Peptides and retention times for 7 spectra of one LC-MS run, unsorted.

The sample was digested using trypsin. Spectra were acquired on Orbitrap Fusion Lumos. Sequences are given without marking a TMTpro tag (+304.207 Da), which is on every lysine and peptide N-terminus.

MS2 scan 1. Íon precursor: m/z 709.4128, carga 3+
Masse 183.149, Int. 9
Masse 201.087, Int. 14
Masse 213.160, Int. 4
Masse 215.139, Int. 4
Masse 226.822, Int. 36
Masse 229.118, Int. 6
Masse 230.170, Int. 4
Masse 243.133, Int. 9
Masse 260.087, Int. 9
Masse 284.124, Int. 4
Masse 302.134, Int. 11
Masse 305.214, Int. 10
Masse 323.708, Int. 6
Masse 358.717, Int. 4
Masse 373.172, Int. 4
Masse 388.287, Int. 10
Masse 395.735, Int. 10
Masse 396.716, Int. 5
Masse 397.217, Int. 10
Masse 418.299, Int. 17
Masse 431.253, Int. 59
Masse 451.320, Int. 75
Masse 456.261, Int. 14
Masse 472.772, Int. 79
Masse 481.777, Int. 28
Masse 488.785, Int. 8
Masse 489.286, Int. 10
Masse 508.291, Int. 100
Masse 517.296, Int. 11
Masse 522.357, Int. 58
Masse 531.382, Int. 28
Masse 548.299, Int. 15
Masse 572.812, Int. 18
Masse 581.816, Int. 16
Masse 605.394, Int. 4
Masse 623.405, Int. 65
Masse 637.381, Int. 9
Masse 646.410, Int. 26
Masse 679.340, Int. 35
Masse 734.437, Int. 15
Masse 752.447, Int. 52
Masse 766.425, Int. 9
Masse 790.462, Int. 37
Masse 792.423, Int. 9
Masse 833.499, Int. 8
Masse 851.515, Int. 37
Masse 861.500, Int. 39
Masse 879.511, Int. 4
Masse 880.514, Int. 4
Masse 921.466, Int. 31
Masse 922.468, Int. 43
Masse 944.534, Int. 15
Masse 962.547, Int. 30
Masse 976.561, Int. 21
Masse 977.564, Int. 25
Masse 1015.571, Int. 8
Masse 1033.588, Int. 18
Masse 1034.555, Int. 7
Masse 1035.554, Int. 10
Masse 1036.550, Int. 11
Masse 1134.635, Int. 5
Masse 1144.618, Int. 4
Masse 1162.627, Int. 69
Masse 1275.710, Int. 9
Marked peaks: 451.320 -> y1; 522.357 -> y2; 623.405 -> y3; 752.447 -> y4; 851.515 -> y5; 418.299 -> b1; 531.382 -> b2; 646.410 -> b3; 861.500 -> b5; 962.547 -> b6; 1033.588 -> b7; 1162.627 -> b8; 1275.710 -> b9; 605.394 -> y3-18; 734.437 -> y4-18; 833.499 -> y5-18; 944.534 -> b6-18; 1015.571 -> b7-18; 1144.618 -> b8-18; 1134.635 -> a8; 201.087 -> int AE; 213.160 -> int IV; 215.139 -> int EI-28; 229.118 -> int ID; 243.133 -> int EI; 284.124 -> int TAE-18; 302.134 -> int TAE; 305.214 -> tag ion
Sequence: LIDQSTAEIVETAK, almost certain, 99%
Another precursor seems to contribute: DQMIEILPLEKGE [z=3] - 548.299 -> b2; 637.381 -> y3; 679.340 -> b3; 766.425 -> y4; 792.423 -> b4; 879.511 -> y5; 921.466 -> b5; 976.561 -> y6; 1034.555 -> b6
Retention time: 84.9 min

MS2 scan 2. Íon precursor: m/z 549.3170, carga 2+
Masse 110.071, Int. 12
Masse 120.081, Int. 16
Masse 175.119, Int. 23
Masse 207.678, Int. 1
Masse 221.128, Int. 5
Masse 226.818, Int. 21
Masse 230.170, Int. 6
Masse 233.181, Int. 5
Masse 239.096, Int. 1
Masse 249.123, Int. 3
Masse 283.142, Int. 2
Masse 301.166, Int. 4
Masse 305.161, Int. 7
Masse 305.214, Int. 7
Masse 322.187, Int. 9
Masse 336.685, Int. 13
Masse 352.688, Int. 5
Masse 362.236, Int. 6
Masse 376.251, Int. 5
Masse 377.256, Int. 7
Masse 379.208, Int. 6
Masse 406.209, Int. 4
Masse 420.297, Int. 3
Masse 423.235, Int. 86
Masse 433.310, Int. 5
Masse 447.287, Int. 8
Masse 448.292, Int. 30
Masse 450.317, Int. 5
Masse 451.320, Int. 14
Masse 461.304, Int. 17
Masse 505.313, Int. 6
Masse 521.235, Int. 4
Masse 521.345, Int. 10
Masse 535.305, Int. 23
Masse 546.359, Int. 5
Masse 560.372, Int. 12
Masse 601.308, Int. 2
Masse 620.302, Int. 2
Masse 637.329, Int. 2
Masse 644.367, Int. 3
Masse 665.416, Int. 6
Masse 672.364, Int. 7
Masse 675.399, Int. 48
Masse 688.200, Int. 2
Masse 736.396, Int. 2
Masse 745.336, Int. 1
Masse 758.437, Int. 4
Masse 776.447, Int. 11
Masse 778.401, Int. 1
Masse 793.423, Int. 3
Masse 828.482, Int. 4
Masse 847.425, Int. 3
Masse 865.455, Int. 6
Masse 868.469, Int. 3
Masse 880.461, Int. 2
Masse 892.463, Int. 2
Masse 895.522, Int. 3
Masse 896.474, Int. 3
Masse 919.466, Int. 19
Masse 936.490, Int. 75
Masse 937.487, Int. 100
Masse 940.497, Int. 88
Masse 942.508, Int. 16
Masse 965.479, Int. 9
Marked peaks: 175.119 -> y1; 322.187 -> y2; 423.235 -> y3; 637.329 -> y5; 736.396 -> y6; 362.236 -> b1; 461.304 -> b2; 560.372 -> b3; 675.399 -> b4; 776.447 -> b5; 305.161 -> y2-17; 406.209 -> y3-17; 521.235 -> y4-17; 620.302 -> y5-17; 758.437 -> b5-18; 433.310 -> a2; 120.081 -> Imm-F; 305.214 -> tag ion
Sequence: GVVDTFR, almost certain, 99%
Retention time: 52.6 min

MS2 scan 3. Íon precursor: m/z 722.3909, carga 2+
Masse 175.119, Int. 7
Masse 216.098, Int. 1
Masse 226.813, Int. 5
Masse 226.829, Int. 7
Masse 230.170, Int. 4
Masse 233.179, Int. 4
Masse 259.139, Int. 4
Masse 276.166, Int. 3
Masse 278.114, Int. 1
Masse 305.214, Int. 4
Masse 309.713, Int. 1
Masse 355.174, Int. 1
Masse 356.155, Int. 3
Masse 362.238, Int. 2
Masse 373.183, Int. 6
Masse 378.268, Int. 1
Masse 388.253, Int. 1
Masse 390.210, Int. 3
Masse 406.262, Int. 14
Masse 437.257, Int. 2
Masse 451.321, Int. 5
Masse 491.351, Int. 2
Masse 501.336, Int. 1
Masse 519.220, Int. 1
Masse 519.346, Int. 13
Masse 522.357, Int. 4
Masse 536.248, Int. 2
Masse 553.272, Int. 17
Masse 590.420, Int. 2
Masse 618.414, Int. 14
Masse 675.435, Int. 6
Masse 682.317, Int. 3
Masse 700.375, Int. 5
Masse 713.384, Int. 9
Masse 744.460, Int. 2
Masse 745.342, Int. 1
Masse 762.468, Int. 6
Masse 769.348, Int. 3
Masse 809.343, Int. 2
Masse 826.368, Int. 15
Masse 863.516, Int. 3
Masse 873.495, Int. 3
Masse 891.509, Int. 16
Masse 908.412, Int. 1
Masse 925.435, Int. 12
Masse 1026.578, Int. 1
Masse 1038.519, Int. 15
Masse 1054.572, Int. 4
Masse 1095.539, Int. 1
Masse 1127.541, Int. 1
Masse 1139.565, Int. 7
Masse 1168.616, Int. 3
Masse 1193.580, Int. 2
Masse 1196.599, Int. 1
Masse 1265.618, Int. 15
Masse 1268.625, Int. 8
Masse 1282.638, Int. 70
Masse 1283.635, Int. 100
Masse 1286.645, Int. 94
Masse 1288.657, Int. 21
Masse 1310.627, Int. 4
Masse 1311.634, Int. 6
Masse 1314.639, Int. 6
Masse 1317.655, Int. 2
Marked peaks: 175.119 -> y1; 276.166 -> y2; 390.210 -> y3; 553.272 -> y4; 682.317 -> y5; 769.348 -> y6; 826.368 -> y7; 925.435 -> y8; 1038.519 -> y9; 406.262 -> b1; 519.346 -> b2; 618.414 -> b3; 675.435 -> b4; 762.468 -> b5; 891.509 -> b6; 1054.572 -> b7; 1168.616 -> b8; 259.139 -> y2-17; 373.183 -> y3-17; 536.248 -> y4-17; 809.343 -> y7-17; 908.412 -> y8-17; 501.336 -> b2-18; 744.460 -> b5-18; 873.495 -> b6-18; 378.268 -> a1; 491.351 -> a2; 590.420 -> a3; 863.516 -> a6; 1026.578 -> a7; 713.384 -> precursor-18^2; 305.214 -> tag ion
Sequence: TLVGSEYNTR, almost certain, 99%
Retention time: 46.8 min

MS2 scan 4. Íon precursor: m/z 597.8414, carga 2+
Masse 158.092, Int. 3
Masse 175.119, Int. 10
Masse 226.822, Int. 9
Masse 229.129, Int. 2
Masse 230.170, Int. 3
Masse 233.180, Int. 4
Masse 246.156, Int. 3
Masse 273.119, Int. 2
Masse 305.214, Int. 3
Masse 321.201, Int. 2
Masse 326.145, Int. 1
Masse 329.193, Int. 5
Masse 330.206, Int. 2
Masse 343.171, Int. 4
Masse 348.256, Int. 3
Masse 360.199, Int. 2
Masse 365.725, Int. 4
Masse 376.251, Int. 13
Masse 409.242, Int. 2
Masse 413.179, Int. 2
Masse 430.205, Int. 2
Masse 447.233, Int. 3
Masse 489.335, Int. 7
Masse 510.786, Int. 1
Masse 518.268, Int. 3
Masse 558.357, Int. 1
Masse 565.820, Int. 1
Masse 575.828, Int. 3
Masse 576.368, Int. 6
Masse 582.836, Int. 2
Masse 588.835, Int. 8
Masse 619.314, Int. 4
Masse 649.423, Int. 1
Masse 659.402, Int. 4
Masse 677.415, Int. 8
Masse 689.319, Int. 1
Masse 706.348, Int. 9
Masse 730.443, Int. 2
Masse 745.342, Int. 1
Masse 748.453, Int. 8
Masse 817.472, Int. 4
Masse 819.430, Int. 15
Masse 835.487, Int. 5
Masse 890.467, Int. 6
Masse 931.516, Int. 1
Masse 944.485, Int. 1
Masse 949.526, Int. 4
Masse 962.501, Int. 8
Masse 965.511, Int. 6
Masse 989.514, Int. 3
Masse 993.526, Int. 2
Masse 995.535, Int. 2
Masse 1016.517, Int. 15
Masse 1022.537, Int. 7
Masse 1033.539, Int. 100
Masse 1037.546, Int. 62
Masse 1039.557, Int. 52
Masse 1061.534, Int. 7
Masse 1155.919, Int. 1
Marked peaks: 175.119 -> y1; 246.156 -> y2; 360.199 -> y3; 447.233 -> y4; 518.268 -> y5; 619.314 -> y6; 706.348 -> y7; 819.430 -> y8; 376.251 -> b1; 489.335 -> b2; 576.368 -> b3; 677.415 -> b4; 748.453 -> b5; 835.487 -> b6; 949.526 -> b7; 158.092 -> y1-17; 229.129 -> y2-17; 343.171 -> y3-17; 430.205 -> y4-17; 689.319 -> y7-17; 558.357 -> b3-18; 659.402 -> b4-18; 730.443 -> b5-18; 817.472 -> b6-18; 931.516 -> b7-18; 348.256 -> a1; 649.423 -> a4; 588.835 -> precursor-18^2; 273.119 -> int ASN; 305.214 -> tag ion
Sequence: ALSTASNAR, almost certain, 99%
Retention time: 34.5 min

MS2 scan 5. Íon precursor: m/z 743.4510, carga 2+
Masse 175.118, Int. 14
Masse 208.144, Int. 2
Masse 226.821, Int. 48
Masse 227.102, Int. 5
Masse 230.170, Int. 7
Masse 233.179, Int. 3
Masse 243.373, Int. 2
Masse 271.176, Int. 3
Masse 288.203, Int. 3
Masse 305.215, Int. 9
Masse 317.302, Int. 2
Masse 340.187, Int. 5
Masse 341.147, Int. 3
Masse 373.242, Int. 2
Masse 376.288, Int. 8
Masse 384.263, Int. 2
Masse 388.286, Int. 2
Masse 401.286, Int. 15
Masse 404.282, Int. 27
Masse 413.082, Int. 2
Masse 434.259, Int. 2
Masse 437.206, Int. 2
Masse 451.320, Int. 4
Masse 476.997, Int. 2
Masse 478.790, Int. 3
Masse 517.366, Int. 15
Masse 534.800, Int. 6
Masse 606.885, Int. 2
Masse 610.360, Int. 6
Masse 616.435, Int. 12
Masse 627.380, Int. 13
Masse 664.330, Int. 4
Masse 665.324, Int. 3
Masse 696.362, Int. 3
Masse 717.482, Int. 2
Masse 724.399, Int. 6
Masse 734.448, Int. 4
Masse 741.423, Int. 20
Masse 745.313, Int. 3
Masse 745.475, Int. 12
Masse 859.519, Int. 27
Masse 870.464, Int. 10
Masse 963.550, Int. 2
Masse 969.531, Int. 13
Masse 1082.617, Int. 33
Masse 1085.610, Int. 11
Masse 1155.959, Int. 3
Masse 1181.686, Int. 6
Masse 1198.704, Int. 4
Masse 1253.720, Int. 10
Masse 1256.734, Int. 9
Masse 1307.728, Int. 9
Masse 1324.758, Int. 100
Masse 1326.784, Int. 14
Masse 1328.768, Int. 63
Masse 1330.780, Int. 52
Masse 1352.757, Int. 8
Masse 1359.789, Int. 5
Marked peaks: 175.118 -> y1; 288.203 -> y2; 401.286 -> y3; 627.380 -> y5; 741.423 -> y6; 870.464 -> y7; 969.531 -> y8; 1082.617 -> y9; 404.282 -> b1; 517.366 -> b2; 616.435 -> b3; 745.475 -> b4; 859.519 -> b5; 1085.610 -> b7; 1198.704 -> b8; 271.176 -> y2-17; 384.263 -> y3-17; 610.360 -> y5-17; 724.399 -> y6-17; 376.288 -> a1; 717.482 -> a4; 734.448 -> precursor-18^2; 340.187 -> int PEL; 341.147 -> int ENP; 305.215 -> tag ion
Sequence: VLVENPELIR, almost certain, 99%
Retention time: 70.7 min

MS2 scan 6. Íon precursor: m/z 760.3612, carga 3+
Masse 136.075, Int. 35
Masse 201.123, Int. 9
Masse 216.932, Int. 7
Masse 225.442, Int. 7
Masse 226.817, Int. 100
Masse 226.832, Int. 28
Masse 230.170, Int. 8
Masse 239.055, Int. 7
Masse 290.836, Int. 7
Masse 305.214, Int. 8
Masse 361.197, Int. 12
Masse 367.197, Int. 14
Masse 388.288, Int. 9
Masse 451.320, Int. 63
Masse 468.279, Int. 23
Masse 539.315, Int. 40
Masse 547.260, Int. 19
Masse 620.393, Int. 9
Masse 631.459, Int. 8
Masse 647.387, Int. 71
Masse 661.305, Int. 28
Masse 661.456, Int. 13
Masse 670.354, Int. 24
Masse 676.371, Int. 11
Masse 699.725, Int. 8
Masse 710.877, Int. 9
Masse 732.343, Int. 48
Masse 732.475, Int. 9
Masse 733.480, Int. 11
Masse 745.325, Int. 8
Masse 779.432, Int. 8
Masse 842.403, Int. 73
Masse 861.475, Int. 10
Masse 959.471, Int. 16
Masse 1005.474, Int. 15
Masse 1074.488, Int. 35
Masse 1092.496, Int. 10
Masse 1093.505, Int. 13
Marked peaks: 361.197 -> y2; 547.260 -> y4; 661.305 -> y5; 732.343 -> y6; 959.471 -> y8; 1074.488 -> y9; 468.279 -> b1; 539.315 -> b2; 670.354 -> b3; 842.403 -> b5; 1005.474 -> b6; 1092.496 -> b7; 201.123 -> int SL; 136.075 -> Imm-Y; 305.214 -> tag ion; 1093.505 -> b7 iso1
Sequence: YAMGDYSLDNLANGEWR, almost certain, 99%
Retention time: 82.1 min

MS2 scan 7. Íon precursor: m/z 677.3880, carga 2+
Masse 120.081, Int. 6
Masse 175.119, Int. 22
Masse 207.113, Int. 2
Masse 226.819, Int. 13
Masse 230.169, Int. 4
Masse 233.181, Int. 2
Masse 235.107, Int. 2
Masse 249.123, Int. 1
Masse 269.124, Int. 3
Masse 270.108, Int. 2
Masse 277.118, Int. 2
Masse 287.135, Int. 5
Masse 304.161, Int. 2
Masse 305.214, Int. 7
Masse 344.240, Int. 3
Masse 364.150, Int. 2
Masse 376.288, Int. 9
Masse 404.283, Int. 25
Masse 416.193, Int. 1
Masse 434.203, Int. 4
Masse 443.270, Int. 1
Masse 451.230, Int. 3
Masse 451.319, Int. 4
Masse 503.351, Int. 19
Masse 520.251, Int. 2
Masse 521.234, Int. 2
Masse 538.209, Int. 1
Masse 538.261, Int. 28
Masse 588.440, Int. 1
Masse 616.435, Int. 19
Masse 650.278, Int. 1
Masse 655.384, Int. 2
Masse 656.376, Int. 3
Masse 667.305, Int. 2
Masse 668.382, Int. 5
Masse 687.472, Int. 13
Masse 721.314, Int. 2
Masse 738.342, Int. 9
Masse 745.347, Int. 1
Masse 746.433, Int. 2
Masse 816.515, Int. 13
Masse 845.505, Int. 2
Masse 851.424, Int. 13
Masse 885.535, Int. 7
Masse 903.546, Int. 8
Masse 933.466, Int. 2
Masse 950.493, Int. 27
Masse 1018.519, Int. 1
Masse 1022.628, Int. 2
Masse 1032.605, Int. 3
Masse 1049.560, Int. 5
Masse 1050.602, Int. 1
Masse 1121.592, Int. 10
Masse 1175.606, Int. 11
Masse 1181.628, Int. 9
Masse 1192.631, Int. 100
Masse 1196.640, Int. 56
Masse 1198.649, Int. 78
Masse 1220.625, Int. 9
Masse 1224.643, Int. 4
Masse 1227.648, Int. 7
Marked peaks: 175.119 -> y1; 304.161 -> y2; 451.230 -> y3; 538.261 -> y4; 667.305 -> y5; 738.342 -> y6; 851.424 -> y7; 950.493 -> y8; 404.283 -> b1; 503.351 -> b2; 616.435 -> b3; 687.472 -> b4; 816.515 -> b5; 903.546 -> b6; 287.135 -> y2-17; 434.203 -> y3-17; 520.251 -> y4-18; 521.234 -> y4-17; 650.278 -> y5-17; 721.314 -> y6-17; 933.466 -> y8-17; 885.535 -> b6-18; 1032.605 -> b7-18; 376.288 -> a1; 588.440 -> a3; 668.382 -> precursor-18^2; 207.113 -> int SF-28; 235.107 -> int SF; 249.123 -> int FE-28; 277.118 -> int FE; 364.150 -> int ESF; 120.081 -> Imm-F; 305.214 -> tag ion
Sequence: VVIAESFER, almost certain, 99%
Retention time: 67.0 min